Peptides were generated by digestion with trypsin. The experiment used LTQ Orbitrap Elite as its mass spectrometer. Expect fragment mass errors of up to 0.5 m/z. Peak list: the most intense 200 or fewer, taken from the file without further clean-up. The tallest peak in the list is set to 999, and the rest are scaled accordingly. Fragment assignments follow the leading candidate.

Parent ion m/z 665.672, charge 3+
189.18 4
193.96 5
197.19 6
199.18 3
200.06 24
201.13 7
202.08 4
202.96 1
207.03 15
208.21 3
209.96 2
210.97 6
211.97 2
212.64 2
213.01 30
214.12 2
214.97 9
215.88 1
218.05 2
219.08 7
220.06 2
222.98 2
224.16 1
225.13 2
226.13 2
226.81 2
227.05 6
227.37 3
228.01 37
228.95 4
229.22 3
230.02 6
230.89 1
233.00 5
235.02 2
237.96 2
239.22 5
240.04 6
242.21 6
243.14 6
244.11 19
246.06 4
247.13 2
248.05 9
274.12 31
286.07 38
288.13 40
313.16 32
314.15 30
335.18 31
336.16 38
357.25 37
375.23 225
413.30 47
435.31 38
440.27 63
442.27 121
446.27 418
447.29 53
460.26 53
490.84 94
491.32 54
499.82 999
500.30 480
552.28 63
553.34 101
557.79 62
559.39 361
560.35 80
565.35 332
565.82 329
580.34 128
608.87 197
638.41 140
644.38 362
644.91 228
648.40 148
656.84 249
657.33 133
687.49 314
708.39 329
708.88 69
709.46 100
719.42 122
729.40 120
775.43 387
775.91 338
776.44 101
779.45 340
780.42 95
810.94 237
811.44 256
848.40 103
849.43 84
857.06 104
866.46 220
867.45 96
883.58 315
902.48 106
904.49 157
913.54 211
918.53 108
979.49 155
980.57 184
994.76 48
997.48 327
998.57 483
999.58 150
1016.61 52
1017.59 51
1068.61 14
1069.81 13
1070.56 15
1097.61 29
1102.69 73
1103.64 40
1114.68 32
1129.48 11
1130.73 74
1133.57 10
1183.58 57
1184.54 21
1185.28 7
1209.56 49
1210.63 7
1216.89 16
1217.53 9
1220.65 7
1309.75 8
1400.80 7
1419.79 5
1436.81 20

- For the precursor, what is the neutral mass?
  It is 1993.994 Da, since (m/z − 1.00728) × 3 gives that value.

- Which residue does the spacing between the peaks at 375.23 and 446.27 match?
  For a gap of 71.04, the match is alanine (A), with residue mass 71.04.

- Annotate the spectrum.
    274.12 y2 +VR
  375.23 y3 +T
  446.27 y4 +A
  559.39 y5 +L
  687.49 y6 +Q
  998.57 y9 +PDV
  499.82 y9++
  565.35 y10++ +M
  608.87 y11++ +S
  644.38 y12++ +A
  286.07 b3 +AVD
  580.34 b5 +FF
  779.45 b7 +QA
  866.46 b8 +S
  997.48 b9 +M
  1209.56 b11 +PD
  775.43 b14++ +VQL
  810.94 b15++ +A
  357.25 y3-H2O
  883.58 y8-H2O
  980.57 y9-H2O
  848.40 b8-H2O
  979.49 b9-H2O
  552.28 a5
  708.39 b6 or y13++
  447.29 y4 iso1
  560.35 y5 iso1
  780.42 b7 iso1
  867.45 b8 iso1
  999.58 y9 iso1
  1210.63 b11 iso1

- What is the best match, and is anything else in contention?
  1) AVDFFQASMPDVQLATVR 99%